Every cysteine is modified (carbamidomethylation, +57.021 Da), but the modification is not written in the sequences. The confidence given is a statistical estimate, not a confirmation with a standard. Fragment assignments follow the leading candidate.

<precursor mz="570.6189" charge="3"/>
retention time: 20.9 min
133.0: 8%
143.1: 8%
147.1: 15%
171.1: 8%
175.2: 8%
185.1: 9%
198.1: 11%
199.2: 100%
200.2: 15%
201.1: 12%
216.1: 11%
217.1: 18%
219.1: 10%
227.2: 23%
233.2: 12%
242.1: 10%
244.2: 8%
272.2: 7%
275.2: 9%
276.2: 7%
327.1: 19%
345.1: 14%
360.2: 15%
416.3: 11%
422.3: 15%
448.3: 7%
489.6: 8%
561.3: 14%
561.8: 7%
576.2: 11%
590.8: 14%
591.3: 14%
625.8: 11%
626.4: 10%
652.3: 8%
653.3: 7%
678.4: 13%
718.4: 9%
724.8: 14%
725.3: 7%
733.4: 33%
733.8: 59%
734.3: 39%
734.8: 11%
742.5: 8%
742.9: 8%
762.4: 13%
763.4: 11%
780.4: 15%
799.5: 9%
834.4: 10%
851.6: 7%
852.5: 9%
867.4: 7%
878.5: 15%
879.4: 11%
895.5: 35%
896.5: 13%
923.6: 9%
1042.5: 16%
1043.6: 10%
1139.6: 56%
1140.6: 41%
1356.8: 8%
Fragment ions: 147.1 [y1]; 275.2 [y2]; 422.3 [y3]; 780.4 [y6]; 895.5 [y7]; 448.3 [y7^2]; 1042.5 [y8]; 1139.6 [y9]; 678.4 [y11^2]; 742.5 [y12^2]; 227.2 [b2]; 718.4 [b12^2]; 762.4 [y6-H2O]; 561.3 [y9-H2O^2]; 625.8 [y10-H2O^2]; 733.4 [y12-H2O^2]; 199.2 [a2]; 896.5 [y7 iso1]; 1043.6 [y8 iso1]; 1140.6 [y9 iso1]
Proposed sequence: LIQSEPFDENDFKK
Confidence in the match: 99%
Calculated monoisotopic mass: 1708.8308 Da
Error: +2.4 ppm
Intensity explained: 46%
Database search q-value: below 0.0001
Species: Nitrosopumilus maritimus
Observed mass: 1708.835 Da

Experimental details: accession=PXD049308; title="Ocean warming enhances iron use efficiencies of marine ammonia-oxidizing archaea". The sample originates from Nitrosopumilus maritimus SCM1. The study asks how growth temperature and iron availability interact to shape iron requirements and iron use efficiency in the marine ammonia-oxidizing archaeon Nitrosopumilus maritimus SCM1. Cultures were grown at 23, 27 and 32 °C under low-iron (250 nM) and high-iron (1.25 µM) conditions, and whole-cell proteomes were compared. Sample conditions: strain: SCM1; material: whole cells; medium: trace metal clean medium with 1 mM ammonia. The proteins were cleaved with trypsin. Instrument | Orbitrap Fusion. Fragment masses are of low resolution, good to about 0.5 m/z.